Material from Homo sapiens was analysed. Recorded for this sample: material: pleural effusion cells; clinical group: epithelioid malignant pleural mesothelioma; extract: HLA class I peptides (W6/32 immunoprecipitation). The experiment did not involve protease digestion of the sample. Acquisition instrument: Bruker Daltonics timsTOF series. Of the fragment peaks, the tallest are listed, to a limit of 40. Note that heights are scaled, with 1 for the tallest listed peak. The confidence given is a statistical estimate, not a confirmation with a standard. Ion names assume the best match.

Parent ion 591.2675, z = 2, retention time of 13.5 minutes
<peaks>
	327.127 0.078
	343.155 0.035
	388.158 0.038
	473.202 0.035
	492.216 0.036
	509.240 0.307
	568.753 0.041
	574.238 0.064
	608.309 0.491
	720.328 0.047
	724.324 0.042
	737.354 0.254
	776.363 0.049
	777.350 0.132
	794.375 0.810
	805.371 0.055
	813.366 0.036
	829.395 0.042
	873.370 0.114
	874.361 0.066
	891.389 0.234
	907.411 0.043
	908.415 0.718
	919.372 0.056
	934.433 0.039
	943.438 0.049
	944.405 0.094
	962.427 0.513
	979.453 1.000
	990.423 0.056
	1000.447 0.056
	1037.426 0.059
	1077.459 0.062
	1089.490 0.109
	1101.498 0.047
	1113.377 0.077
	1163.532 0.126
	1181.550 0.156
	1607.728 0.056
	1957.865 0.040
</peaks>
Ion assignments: 509.240 y4, 608.309 y5 +V, 737.354 y6 +E, 794.375 y7 +G, 908.415 y8 +N, 979.453 y9 +A, 388.158 b4, 829.395 b8, 943.438 b9 +N, 1000.447 b10 +G, 492.216 y4-NH3, 720.328 y6-NH3, 776.363 y7-H2O, 777.350 y7-NH3, 891.389 y8-NH3, 962.427 y9-NH3
Candidate: CVANGEVRNGY (99%)
Mods: none
Explained intensity: 75%
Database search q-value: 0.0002